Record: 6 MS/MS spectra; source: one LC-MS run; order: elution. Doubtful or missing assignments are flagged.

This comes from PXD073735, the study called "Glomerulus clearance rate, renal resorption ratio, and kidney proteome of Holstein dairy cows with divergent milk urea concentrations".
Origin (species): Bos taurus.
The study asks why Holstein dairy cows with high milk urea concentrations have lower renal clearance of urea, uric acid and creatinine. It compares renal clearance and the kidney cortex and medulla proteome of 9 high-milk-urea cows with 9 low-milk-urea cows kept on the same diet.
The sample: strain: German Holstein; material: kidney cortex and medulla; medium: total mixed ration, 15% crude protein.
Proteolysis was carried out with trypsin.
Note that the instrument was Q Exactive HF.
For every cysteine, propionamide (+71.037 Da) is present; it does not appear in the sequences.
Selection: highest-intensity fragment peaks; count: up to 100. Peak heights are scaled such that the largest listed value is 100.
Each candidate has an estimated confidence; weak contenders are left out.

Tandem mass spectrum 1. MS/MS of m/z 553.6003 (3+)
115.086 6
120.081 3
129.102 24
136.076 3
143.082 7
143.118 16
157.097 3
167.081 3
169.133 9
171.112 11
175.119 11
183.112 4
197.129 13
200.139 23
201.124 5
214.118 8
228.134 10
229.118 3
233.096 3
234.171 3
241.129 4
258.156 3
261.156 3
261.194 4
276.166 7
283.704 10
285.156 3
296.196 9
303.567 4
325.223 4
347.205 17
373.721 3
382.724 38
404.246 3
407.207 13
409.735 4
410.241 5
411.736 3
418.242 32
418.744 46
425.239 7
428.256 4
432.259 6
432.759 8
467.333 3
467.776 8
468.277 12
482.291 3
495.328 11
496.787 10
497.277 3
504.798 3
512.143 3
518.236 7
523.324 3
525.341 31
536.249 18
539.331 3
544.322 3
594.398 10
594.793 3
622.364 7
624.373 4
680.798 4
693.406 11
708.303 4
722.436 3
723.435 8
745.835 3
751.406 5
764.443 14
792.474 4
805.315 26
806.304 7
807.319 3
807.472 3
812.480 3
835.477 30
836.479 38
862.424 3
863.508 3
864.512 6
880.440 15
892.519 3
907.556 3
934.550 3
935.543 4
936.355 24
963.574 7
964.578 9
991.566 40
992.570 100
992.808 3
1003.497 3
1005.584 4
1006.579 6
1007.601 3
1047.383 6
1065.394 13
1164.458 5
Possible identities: {"VAKPVVEMD[Dehydrated]GDEMTR": "75%", "VAKPVVEMDGD[Dehydrated]EMTR": "15%"}
Neutral mass: 1657.779 Da
Labelled peaks (top candidate): a2+ 143.12, b2+ 171.11, y1+ 175.12, y2-H2O+ 258.16, y2+ 276.17, internal PVV 296.20, internal KPV 325.22, y3+ 407.21, internal PVVE 425.24, a5+ 467.33, b5+ 495.33, y4-H2O+ 518.24, y4+ 536.25, b6+ 594.40, y12++ 680.80, y6+ 708.30, b7+ 723.44, y7+ 805.32, y8+ 936.36, y9-H2O+ 1047.38, y9+ 1065.39, y10+ 1164.46

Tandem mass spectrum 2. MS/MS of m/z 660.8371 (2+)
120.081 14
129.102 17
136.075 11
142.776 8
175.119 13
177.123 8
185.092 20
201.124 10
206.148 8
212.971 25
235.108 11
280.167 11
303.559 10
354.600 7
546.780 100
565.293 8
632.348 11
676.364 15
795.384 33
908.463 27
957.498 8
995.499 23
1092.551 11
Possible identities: {"IDPSIM[Dioxidation]GGMIVR": "80%", "IDPSIMGGM[Dioxidation]IVR": "10%"}
Neutral mass: 1319.660 Da
Labelled peaks (top candidate): y1+ 175.12, internal PS 185.09, a2+ 201.12, y10++ 546.78, y6+ 632.35, y7+ 795.38, y8+ 908.46, y9+ 995.50, y10+ 1092.55

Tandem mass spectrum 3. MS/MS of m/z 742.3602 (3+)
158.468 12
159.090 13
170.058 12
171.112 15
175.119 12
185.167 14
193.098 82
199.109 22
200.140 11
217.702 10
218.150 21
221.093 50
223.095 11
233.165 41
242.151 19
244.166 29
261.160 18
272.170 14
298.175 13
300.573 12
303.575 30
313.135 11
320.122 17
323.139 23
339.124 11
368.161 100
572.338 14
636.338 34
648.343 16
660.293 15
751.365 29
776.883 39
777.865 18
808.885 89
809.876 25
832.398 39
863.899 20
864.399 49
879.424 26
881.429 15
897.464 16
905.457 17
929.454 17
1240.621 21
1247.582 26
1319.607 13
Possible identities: {"GYFIQPTVFGDVQDGM[Oxidation]TIAK with a sodium ion in place of a proton (+21.982 Da) (unlocalised)": "40%"}
Neutral mass: 2224.059 Da
Labelled peaks: internal PT-CO 171.11, a2+ 193.10, internal PT 199.11, y2-H2O+ 200.14, y2+ 218.15, b2+ 221.09, internal FI-CO 233.17, internal IQ 242.15, internal FI 261.16, internal PTV 298.18, b3+ 368.16, y6-CH4SO+ 572.34, y6+ 636.34, y12++ 660.29, y7+ 751.37, y15-CH4SO++ 776.88, y15++ 808.89, y16-NH3++ 864.40, y8+ 879.42, y17++ 929.45, b11+ 1247.58

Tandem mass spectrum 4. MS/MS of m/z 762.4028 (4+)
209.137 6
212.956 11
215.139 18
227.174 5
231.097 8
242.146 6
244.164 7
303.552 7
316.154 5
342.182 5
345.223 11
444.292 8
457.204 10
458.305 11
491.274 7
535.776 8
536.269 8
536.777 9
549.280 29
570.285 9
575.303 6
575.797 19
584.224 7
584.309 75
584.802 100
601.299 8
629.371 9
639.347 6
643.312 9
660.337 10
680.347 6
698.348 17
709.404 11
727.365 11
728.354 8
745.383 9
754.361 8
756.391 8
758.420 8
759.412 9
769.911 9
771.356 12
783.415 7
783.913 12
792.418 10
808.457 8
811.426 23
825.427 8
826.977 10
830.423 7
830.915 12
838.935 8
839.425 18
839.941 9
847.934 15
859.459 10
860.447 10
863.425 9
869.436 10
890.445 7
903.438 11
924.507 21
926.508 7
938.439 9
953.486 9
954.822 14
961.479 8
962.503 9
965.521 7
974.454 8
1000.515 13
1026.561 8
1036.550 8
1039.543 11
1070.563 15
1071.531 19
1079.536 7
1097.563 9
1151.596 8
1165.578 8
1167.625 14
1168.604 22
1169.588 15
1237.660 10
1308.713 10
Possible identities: {"AIPPFDIQIIDDKGNIQPPN[Deamidated]TEGNIGIR": "30%", "AIPPFDIQIIDDKGN[Deamidated]IQPPNTEGNIGIR": "20%", "AIPPFDIQIIDDKGNIQPPNTEGNIGIR via the M+1 peak": "15%", "AIPPFDIQ[Deamidated]IIDDKGNIQPPNTEGNIGIR": "10%"}
Neutral mass: 3045.582 Da
Labelled peaks (top candidate): internal PPF 342.18, y3+ 345.22, internal PPFD 457.20, y4+ 458.31, y10++ 536.27, internal PPFDI 570.29, y11-H2O++ 575.80, y11++ 584.80, internal PFDIQ 601.30, y6+ 629.37, internal PPFDIQ 698.35, y7+ 758.42, y8+ 859.46, y26+++ 954.82, y18-NH3++ 961.48, y10+ 1071.53, y11+ 1168.60

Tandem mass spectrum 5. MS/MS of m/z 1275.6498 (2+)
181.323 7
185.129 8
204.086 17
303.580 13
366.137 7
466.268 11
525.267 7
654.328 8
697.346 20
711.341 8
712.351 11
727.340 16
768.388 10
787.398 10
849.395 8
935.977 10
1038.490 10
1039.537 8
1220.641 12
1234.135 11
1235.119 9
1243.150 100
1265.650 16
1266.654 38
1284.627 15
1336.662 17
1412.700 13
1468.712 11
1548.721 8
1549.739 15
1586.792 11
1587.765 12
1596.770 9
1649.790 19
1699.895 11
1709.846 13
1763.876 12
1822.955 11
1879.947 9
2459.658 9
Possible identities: {"LAASEAATAITHQAM[Oxidation]Q[Deamidated]ILGGMGYVK via the M+1 peak": "90%"}
Modified residues: oxidation on M15 and deamidation on Q16 | Neutral mass: 2549.285 Da (M+1 peak)
Labelled peaks: b2+ 185.13, y4+ 466.27, b6-H2O+ 525.27, y6+ 654.33, b8-H2O+ 697.35, y7+ 711.34, b9-H2O+ 768.39, y20++ 1039.54, y12-CH4SO+ 1220.64, p-CH4SO++ 1243.15, b13+ 1265.65, b13+ isotope 1266.65, y12+ 1284.63, b14+ 1336.66, y13+ 1412.70, y14+ 1549.74, y15-CH4SO+ 1586.79, y16-CH4SO+ 1699.90, y16+ 1763.88

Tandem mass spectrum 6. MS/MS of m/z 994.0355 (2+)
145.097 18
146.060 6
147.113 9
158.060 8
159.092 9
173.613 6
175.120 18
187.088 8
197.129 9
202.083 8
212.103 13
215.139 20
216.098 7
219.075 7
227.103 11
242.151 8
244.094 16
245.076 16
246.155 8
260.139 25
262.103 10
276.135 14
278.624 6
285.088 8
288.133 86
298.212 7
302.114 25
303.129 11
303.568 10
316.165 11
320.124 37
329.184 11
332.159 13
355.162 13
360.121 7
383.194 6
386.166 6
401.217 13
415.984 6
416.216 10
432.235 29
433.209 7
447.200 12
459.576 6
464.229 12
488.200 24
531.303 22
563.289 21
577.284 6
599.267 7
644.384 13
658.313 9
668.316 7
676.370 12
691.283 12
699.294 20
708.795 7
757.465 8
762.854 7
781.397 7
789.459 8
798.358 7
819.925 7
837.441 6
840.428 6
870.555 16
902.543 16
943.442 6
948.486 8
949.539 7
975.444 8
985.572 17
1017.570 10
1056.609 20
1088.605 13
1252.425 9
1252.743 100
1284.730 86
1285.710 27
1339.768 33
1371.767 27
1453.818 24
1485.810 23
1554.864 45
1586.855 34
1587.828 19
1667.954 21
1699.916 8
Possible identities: {"TW[Dioxidation]ITNSPVADLLIVWAR": "80%", "TWITNSPVADLLIVW[Dioxidation]AR": "5%"}
Neutral mass: 1986.056 Da
Labelled peaks (top candidate): immonium W 159.09, y1+ 175.12, y2+ 246.16, b2-H2O+ 302.11, internal TNS 303.13, b2+ 320.12, internal ITN 329.18, internal PVAD 383.19, internal ITNS 416.22, y3+ 432.24, b3+ 433.21, y4+ 531.30, y5+ 644.38, y6+ 757.47, y7+ 870.56, y8+ 985.57, y9+ 1056.61, y11+ 1252.74, y12+ 1339.77, y13+ 1453.82, y14+ 1554.86, y15+ 1667.95